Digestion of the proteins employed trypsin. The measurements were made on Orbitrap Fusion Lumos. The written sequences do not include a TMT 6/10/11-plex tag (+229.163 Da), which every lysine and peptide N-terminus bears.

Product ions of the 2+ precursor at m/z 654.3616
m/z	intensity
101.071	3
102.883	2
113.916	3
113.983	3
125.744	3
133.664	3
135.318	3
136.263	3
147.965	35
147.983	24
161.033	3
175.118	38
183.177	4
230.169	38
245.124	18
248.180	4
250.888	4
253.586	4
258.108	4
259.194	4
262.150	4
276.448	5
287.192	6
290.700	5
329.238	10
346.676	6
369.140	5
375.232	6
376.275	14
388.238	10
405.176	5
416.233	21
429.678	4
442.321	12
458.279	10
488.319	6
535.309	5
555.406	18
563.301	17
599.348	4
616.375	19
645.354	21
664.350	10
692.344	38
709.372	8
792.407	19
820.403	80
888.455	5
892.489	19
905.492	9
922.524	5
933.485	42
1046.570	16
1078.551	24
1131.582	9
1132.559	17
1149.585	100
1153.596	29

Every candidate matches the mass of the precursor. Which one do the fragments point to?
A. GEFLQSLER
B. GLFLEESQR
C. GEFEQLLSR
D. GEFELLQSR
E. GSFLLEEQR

The peptide is GEFEQLLSR (C). Series b and y, matched ions: 5 for A, 2 for B, 13 for C, 9 for D and 2 for E.

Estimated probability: 99%
Annotation: y1 at 175.118, y2 at 262.150, y3 at 375.232, y4 at 488.319, y5 at 616.375, y7 at 892.489, b1 at 287.192, b2 at 416.233, b3 at 563.301, b4 at 692.344, b5 at 820.403, b6 at 933.485, b7 at 1046.570, y2-17 at 245.124, y5-17 at 599.348, a1 at 259.194, a2 at 388.238, a3 at 535.309, a4 at 664.350, a5 at 792.407, a6 at 905.492, prec-18^2 at 645.354, int EQ at 258.108, int FEQ at 405.176, immonium Q at 101.071, tag ion at 230.169